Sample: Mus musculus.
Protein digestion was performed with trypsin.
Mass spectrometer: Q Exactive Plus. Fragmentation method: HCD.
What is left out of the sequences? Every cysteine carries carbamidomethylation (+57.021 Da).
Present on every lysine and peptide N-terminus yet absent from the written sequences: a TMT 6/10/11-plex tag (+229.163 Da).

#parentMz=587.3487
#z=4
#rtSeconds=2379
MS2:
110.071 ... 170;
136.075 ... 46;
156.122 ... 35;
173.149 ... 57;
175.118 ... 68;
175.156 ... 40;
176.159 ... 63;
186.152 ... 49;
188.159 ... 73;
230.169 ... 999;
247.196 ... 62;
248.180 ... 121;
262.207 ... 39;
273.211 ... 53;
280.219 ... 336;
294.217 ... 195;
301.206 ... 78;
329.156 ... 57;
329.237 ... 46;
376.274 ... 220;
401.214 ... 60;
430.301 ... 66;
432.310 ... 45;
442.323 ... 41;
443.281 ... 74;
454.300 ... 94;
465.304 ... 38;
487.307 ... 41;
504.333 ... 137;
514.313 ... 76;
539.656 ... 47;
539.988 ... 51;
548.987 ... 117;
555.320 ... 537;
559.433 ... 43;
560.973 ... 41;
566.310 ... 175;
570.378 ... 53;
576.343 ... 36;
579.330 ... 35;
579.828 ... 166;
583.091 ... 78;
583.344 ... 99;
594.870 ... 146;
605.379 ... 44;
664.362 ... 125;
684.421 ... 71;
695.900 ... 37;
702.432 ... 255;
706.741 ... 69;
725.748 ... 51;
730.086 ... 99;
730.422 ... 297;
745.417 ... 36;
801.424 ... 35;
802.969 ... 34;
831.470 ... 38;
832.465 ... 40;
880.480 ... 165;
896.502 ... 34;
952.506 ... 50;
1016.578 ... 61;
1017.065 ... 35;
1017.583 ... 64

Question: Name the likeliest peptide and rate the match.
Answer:
#1 KPSNASDKEPTQK	almost certain, 99%

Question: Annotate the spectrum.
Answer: y1 at 376.274 | y2 at 504.333 | y3 at 605.379 | y4 at 702.432 | y5 at 831.470 | y6++ at 594.870 | y8++ at 695.900 | y12++ at 880.480 | b1++ at 294.217 | b4++ at 443.281 | b7++ at 579.828 | b9+++ at 548.987 | y2-NH3 at 487.307 | y4-H2O at 684.421 | a1 at 559.433 | precursor-NH3++++ at 583.091 | cleaved tag at 230.169 | precursor-NH3++++ iso1 at 583.344

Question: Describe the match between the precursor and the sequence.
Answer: The theoretical m/z is 587.3504, which gives an error of -2.9 ppm.

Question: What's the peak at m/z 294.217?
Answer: The m/z 294.217 peak is b1++, meaning the first residue (K), charge 2+.

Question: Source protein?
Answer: SAM and SH3 domain-containing protein 3 (Sash3, Q8K352), residues 5 to 17.

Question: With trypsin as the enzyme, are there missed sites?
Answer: The enzyme failed to cut after K8, giving a count of 1.